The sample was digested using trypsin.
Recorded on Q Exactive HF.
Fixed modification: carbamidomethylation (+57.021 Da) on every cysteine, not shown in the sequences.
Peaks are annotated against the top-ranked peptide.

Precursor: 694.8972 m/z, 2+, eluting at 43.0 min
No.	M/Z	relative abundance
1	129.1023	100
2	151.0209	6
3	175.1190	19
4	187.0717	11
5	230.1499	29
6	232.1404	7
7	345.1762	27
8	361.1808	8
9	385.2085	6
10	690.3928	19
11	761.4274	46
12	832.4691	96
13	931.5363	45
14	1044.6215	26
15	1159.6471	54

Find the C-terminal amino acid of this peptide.
R, arginine.

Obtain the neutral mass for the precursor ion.
From (m/z − 1.00728) × 2 we get 1387.780 Da.

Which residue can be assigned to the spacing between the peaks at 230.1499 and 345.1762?
Measured gap 115.0263 versus residue mass 115.0269: a match to aspartate (D).

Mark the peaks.
175.1190,y1
690.3928,y6
761.4274,y7
832.4691,y8
931.5363,y9
1044.6215,y10
1159.6471,y11
230.1499,b2
345.1762,b3

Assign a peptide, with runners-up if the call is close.
TKDLVAAAPYLAR (confidence 99%)

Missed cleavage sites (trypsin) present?
Yes; the enzyme missed 1, after K2.

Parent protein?
Pyruvate carboxylase (MLI01_11040, A0A4Y4B617, Microbacterium maritypicum), residues 550 to 562; number of other genes with the same peptide: 3.

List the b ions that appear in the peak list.
b2 and b3.

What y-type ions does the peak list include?
y1, y6, y7, y8, y9, y10 and y11.